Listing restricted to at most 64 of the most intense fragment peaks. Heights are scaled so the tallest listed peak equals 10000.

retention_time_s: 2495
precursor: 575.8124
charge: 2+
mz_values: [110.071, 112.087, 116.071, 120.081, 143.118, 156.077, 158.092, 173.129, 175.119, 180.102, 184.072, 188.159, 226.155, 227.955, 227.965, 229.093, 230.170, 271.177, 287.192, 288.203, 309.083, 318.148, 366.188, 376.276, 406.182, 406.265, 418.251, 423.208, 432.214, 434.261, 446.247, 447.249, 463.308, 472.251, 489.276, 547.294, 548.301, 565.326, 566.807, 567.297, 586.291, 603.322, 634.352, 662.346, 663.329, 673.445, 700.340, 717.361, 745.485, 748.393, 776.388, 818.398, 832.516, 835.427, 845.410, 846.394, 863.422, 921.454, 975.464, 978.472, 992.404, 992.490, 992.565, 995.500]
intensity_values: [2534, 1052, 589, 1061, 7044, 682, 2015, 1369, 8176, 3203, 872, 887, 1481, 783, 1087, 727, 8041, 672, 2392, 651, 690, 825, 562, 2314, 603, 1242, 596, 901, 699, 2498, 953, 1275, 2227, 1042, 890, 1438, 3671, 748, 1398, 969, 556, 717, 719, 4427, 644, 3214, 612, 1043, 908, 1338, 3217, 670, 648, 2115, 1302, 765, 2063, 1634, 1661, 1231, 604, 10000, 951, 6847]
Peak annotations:
y1 +R	175.119
y2 +I	288.203
y4 +NS	489.276
y5 +N	603.322
y6 +N	717.361
b1 +[TMT6plex]-G	287.192
b2 +F	434.261
b3 +N	548.301
b4 +N	662.346
b5 +N	776.388
b6 +S	863.422
y1-17	158.092
y2-17	271.177
y4-17	472.251
y5-17	586.291
y6-17	700.340
b6-18	845.410
b6-17	846.394
a2	406.265
a4	634.352
a5	748.393
a6	835.427
precursor-18(2+)	566.807
precursor-17(2+)	567.297
immonium R-17	112.087
immonium F	120.081
cleaved tag	230.170
Sequence: [TMT6plex]-GFNNNSIR, 99%
PTMs: a TMT 6/10/11-plex tag on the N-terminus
Formula: C46[13C]4H80N15[15N]O15
Theoretical neutral mass: 1149.6094 Da
Intensity explained: 46%
Bond coverage: 7 of 7
From protein: Drosophila retrotransposon 412 genome (ORF2, A2NU64)
Species: Drosophila melanogaster
Residues whose order the peaks leave open: none

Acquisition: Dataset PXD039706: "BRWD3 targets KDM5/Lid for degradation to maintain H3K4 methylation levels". Biological source: Drosophila melanogaster. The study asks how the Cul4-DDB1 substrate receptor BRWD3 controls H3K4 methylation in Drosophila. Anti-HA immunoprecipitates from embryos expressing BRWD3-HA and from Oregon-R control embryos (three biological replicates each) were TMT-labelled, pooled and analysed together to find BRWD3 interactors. Recorded for this sample: material: embryos; time: 18-24 h after egg laying; extract: anti-HA immunoprecipitation; mixed conditions: BRWD3-HA IP and Oregon-R control IP, 3 replicates each. The proteins were cleaved with trypsin. Peptides were fragmented with HCD and the spectra were recorded on Orbitrap Fusion.